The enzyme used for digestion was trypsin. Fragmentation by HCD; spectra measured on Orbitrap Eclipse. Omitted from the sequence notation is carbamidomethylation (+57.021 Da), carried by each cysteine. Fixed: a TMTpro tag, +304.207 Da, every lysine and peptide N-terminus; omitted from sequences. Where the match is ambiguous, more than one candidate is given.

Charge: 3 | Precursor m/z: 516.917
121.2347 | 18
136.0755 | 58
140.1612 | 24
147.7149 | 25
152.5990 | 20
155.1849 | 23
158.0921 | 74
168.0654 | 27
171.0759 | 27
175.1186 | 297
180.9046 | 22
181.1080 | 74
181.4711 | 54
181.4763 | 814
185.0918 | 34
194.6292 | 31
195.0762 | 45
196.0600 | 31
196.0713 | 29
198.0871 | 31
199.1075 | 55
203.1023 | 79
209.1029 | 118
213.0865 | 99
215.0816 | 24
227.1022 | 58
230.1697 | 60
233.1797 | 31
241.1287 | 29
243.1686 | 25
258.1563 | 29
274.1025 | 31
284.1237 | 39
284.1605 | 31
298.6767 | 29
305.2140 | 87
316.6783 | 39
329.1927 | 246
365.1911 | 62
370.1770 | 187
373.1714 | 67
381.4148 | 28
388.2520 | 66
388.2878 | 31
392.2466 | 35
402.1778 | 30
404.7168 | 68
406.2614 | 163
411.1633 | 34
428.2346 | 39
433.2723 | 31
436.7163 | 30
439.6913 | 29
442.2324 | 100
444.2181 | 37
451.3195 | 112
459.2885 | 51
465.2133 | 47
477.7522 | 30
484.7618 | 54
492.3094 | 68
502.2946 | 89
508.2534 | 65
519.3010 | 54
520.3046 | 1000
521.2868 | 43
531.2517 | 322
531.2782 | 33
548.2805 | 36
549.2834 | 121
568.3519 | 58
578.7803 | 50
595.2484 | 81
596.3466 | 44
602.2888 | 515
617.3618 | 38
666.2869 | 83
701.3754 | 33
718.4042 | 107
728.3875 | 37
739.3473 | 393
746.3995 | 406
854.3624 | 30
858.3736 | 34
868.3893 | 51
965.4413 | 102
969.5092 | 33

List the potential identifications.
1. TNPEHASDAM(ox)R (almost certain, 99%)

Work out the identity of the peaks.
158.0921 is y1-NH3, 175.1186 is y1, 258.1563 is y2-CH4SO, 274.1025 is int. ASD, 305.2140 is intact tag, 329.1927 is y3-CH4SO, 370.1770 is y7-CH4SO++, 402.1778 is y7++, 406.2614 is b1, 411.1633 is int. HASD, 442.2324 is b5++, 444.2181 is y4-CH4SO, 477.7522 is b6++, 492.3094 is a2, 502.2946 is b2-H2O, 520.3046 is b2, 531.2517 is y5-CH4SO, 578.7803 is b8++, 595.2484 is y5, 602.2888 is y6-CH4SO, 617.3618 is b3, 666.2869 is y6, 718.4042 is a4, 728.3875 is b4-H2O, 739.3473 is y7-CH4SO, 746.3995 is b4, 868.3893 is y8-CH4SO, 965.4413 is y9-CH4SO

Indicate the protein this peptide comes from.
RNA-binding protein 3 (Rbm3, O89086, Mus musculus), residues 55 to 65.

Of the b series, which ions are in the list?
b1, b2, b3, b4, b5, b6 and b8.

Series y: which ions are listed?
y1, y5, y6 and y7.

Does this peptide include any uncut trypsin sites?
No, none.